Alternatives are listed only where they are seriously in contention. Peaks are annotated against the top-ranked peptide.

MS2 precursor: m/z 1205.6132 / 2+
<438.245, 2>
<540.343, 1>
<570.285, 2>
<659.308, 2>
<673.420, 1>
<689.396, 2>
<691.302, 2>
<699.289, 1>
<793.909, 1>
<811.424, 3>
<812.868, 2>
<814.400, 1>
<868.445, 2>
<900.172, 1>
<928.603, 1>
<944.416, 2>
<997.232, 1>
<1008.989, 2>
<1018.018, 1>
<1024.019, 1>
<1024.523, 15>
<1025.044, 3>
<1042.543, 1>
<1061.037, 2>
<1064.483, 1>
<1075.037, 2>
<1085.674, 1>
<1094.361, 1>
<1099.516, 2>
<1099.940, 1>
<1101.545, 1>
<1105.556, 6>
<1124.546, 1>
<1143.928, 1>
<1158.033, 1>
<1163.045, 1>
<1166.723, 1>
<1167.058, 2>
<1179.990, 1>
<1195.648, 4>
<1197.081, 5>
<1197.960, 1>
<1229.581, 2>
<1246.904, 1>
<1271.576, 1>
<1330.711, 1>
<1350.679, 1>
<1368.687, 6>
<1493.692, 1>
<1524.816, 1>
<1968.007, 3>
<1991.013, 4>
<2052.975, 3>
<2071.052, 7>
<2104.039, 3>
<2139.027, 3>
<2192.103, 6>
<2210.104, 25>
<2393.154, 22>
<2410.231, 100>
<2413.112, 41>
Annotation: y20 2210.104, y20^2 1105.556, b7 570.285, b9 811.424, b10 868.445, y7-H2O 1024.523, y20-H2O 2192.103, b15-H2O 1350.679, parent 2410.231
Matches:
* VTPGSGALQGQSVSVW[+15.9949]ELLFYR: 0.35

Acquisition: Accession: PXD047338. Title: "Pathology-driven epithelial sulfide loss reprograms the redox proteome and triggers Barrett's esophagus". The origin of the sample is Homo sapiens. Experimental condition: material: esophageal biopsy. Digestion was done with trypsin. Spectrometer: timsTOF Pro 2.